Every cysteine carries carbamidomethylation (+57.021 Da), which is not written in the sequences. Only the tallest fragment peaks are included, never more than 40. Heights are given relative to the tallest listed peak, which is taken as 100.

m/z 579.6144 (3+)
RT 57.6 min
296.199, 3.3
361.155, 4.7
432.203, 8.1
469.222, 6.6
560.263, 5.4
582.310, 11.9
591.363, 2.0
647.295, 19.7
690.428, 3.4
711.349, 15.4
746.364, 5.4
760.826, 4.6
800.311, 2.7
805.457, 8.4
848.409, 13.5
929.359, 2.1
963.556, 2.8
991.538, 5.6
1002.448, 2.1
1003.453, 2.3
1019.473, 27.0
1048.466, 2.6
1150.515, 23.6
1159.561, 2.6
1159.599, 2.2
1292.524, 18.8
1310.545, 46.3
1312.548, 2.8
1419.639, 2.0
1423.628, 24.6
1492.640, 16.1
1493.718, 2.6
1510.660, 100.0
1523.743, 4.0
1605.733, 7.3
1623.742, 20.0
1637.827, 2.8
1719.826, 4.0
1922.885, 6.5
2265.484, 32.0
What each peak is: 469.222 y3 +YMR; 582.310 y4 +L; 711.349 y5 +E; 848.409 y6 +H; 1019.473 y8 +GN; 1150.515 y9 +M; 1310.545 y10 +C; 1423.628 y11 +L; 1510.660 y12 +S; 1623.742 y13 +L; 1002.448 y8-NH3; 1292.524 y10-H2O; 1492.640 y12-H2O; 1605.733 y13-H2O; 296.199 b3-H2O; 361.155 SLC internal; 1003.453 y8-NH3 M+1
Putative peptide: ILSLCMGNHELYMR (confident, 99%)
PTMs: only the fixed ones; Elemental formula: C74H121N21O21S3; Share of listed intensity explained: 72%; Stretches of unproven order: G7-N8, Y12-R14

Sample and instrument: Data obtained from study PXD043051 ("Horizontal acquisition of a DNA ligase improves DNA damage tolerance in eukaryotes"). The sample under study is from Adineta vaga. Experimental condition: material: whole animal soluble protein extract. Digestion: trypsin. For these measurements the instrument was timsTOF Pro.